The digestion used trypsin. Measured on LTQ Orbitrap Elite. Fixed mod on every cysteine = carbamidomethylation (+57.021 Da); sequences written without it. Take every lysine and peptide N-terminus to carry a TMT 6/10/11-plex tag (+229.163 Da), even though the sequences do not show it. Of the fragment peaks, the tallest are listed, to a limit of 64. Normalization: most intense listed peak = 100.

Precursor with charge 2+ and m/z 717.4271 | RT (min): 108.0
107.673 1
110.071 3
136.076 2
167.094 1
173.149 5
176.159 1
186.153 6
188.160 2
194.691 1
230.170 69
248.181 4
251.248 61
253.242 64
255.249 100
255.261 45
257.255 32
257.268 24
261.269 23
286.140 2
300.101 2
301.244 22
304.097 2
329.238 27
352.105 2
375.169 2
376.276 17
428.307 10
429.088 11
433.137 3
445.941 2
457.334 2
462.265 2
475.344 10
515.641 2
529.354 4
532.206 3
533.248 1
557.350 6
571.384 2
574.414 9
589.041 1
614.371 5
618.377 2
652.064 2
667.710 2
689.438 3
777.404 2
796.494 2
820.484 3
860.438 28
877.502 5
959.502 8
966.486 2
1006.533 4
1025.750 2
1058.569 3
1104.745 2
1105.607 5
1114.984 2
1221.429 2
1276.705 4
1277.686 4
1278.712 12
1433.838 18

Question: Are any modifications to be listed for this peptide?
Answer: None.

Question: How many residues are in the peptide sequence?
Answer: Number of residues: 9.

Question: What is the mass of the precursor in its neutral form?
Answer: Taking the proton mass 1.00728 off the m/z and then multiplying by 2 gives 1432.840 Da.

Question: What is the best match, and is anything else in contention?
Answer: VVEGMDVVK [confident, 99%]

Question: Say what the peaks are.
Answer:
y1 +K	376.276
y2 +V	475.344
y3 +V	574.414
y4 +D	689.438
y5 +M	820.484
y6 +G	877.502
y8 +VE	1105.607
b1 +V	329.238
b2 +V	428.307
b3 +E	557.350
b4 +G	614.371
b6 +MD	860.438
b7 +V	959.502
b8 +V	1058.569
y2-H2O	457.334
a1	301.244
a3	529.354
prec	1433.838
int. VEG	286.140
int. GMD	304.097
int. EGMD	433.137
whole tag	230.170

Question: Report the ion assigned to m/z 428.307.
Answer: Ion b2 is the peak at m/z 428.307: the first 2 residues (VV), charge 1+.

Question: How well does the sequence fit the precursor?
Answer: From the calculated m/z, 717.4255, an error of +2.2 ppm follows.

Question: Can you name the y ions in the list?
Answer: y1, y2, y3, y4, y5, y6 and y8.